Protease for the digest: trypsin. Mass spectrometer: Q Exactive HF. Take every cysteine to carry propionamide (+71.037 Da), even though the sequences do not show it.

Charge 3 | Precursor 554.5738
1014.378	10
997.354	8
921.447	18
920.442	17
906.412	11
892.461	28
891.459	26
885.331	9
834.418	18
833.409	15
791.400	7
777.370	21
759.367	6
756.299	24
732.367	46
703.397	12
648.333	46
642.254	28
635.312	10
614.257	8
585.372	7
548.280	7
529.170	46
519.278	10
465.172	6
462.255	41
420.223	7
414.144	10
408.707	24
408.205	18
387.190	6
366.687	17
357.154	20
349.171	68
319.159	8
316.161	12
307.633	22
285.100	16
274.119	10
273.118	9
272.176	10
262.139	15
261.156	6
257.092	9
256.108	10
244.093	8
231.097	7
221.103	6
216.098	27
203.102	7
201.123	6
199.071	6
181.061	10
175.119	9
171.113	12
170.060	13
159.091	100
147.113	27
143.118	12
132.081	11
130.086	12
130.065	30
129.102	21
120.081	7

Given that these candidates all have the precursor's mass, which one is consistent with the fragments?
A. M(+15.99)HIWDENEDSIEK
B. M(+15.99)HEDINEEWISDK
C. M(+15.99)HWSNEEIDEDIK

Selected: B, M(+15.99)HEDINEEWISDK.

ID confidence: 99%
Marked peaks:
y1-H2O+	129.102
y1-NH3+	130.086
y1+	147.113
immonium W	159.091
int. IS	201.123
int. NE-CO	216.098
b2-CH4SO+	221.103
int. NE	244.093
y2+	262.139
b2+	285.100
y5-NH3++	316.161
y3+	349.171
b3+	414.144
y4+	462.255
b4-CH4SO+	465.172
b4+	529.170
a5+	614.257
b5+	642.254
y5+	648.333
b6+	756.299
y6-H2O+	759.367
y6+	777.370
b7+	885.331
y7+	906.412
b8-NH3+	997.354
b8+	1014.378
Looks chimeric with: WSTPSGASWK (2+), giving b2+ 274.119, y3+ 420.223, y5+ 548.280, y6+ 635.312, y7+ 732.367, y8+ 833.409, y9+ 920.442